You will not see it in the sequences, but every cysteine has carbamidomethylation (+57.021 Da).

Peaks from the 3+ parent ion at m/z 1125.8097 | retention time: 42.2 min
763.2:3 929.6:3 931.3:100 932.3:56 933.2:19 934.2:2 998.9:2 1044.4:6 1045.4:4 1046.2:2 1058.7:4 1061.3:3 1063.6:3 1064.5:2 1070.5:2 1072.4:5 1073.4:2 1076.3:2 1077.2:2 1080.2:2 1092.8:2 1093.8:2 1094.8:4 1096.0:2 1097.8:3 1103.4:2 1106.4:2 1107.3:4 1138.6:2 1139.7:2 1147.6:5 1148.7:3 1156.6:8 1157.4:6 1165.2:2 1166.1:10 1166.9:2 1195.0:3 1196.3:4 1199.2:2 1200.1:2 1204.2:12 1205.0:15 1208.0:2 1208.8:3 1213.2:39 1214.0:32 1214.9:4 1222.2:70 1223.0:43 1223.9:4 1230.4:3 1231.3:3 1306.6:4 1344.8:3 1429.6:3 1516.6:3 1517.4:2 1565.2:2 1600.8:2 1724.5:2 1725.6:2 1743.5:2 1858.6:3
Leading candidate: EAEGEGN[Deamidated]TGSDHQSTELDGTQDAIPAGDESEAR picked at isotope +1
Posterior probability: 0.65
Alternative assignments: EAEGEGNTGSDHQ[Deamidated]STELDGTQDAIPAGDESEAR picked at isotope +1, probability 0.15
Observed mass: 3374.407 Da (M+1 peak)
Peaks accounted for (top candidate):
  931.3 y9
  932.3 y9 isotope
  1166.1 b23++
  1044.4 y10
  1045.4 y10 isotope
  1306.6 b26++
  763.2 y7
  1230.4 y12
  1516.6 y15
  1858.6 b18
  1231.3 y12 isotope
  1743.5 b17
  1600.8 b32++
  1517.4 y15 isotope

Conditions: Protease used: trypsin. Dissociation method: CID. Expect fragment mass errors of up to 0.5 m/z.